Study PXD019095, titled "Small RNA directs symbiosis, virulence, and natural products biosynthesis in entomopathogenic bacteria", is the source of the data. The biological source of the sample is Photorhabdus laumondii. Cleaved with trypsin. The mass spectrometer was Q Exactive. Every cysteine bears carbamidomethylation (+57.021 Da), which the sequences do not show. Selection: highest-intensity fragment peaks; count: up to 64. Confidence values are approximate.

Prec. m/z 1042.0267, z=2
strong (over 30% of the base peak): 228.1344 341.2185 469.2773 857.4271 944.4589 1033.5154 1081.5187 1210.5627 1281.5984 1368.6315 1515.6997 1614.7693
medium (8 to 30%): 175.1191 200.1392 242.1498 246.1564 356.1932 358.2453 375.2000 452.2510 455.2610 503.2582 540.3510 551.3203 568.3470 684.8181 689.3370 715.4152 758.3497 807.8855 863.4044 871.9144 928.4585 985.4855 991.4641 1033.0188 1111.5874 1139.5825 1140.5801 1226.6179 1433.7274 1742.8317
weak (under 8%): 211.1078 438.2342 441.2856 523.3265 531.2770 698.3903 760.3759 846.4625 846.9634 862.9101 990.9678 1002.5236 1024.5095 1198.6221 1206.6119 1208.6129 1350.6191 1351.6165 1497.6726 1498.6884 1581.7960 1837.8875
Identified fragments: {"y1 +R": 175.1191, "y2 +A": 246.1564, "y3 +E": 375.2000, "y4 +Q": 503.2582, "y5 +W": 689.3370, "y6 +A": 760.3759, "y7 +P": 857.4271, "y8 +S": 944.4589, "y9 +H": 1081.5187, "y10 +E": 1210.5627, "y11 +A": 1281.5984, "y12 +S": 1368.6315, "y12^2": 684.8181, "y13 +F": 1515.6997, "y13^2": 758.3497, "y14 +V": 1614.7693, "y14^2": 807.8855, "y15 +Q": 1742.8317, "y15^2": 871.9144, "y16^2 +L": 928.4585, "y17^2 +N": 985.4855, "b2 +LN": 228.1344, "b3 +L": 341.2185, "b4 +Q": 469.2773, "b5 +V": 568.3470, "b6 +F": 715.4152, "b9 +SAE": 1002.5236, "b10 +H": 1139.5825, "b11 +S": 1226.6179, "b16": 1837.8875, "y12-H2O": 1350.6191, "y15-H2O^2": 862.9101, "y15-NH3^2": 863.4044, "b2-NH3": 211.1078, "b4-NH3": 452.2510, "b5-NH3": 551.3203, "b6-NH3": 698.3903, "b11-H2O": 1208.6129, "a2": 200.1392, "a4": 441.2856, "a5": 540.3510, "a10": 1111.5874, "a11": 1198.6221, "p-H2O^2": 1033.0188, "p-NH3^2": 1033.5154, "int LQ": 242.1498, "int NLQ": 356.1932, "int NLQV": 455.2610, "b10 13C": 1140.5801, "y12-H2O 13C": 1351.6165}
Proposed peptide: LNLQVFSAEHSPAWQEAR
Estimated probability: 0.99
Modified residues: none; Backbone bonds with an ion: 17 of 17; Neutral mass: 2082.039 Da; Residues the ladder does not order: none